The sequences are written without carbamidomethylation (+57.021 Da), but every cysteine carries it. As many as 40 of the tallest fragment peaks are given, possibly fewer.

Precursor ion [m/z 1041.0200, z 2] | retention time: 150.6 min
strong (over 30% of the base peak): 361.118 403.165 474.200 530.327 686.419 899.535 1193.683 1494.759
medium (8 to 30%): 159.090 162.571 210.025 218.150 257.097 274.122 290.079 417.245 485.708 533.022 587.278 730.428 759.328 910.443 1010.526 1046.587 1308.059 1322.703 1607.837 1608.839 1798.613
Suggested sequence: LCEALGDEFFNVGVIQAAK
Estimated probability: 99%
Modified residues: only the fixed ones
Molecular formula: C93H145N23O29S
Monoisotopic mass: 2080.0299 Da
Error: -2.2 ppm
Matched intensity: 81%
Organism: Caenorhabditis elegans
Measured neutral mass: 2080.025 Da
Order not fixed by the main ion series: L1-C2, G6-D7, N11-V12, G13-V14, Q16-A17, A18-K19
Ions assigned: y2 218.150, y4 417.245, y5 530.327, y7 686.419, y9 899.535, y10 1046.587, y11 1193.683, y12 1322.703, y14 1494.759, y15 1607.837, b2 274.122, b3 403.165, b4 474.200, b5 587.278, b7 759.328, internal-CE 290.079, internal-CEA 361.118, y15 isotope 1608.839

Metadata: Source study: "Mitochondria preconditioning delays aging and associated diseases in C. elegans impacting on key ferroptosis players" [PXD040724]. The sample material stems from Caenorhabditis elegans. Conditions of this sample: material: whole worms; extract: tryptic digest of worm lysate. Proteolysis was carried out with trypsin. Acquired on Q Exactive.